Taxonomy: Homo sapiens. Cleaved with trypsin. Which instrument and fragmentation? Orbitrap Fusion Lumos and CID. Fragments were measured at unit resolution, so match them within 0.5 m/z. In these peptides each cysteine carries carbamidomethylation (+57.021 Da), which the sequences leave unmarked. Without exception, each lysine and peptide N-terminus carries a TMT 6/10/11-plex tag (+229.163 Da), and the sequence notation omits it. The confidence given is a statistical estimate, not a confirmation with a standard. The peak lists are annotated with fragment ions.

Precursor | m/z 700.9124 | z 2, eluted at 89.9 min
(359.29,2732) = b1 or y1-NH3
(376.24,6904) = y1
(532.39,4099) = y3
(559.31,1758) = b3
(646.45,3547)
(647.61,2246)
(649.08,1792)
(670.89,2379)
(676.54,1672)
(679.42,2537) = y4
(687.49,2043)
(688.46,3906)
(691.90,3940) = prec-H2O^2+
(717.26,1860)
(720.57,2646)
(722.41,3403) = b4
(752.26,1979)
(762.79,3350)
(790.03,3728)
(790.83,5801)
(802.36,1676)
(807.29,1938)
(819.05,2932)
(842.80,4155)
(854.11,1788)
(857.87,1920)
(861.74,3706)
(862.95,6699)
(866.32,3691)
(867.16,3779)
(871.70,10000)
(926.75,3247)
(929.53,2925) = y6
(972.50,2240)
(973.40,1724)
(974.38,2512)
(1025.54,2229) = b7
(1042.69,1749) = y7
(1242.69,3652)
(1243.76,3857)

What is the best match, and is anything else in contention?
ELSYFGVK
Confidence: confident, 99%
Other contenders: none in contention

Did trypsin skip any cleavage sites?
It has none.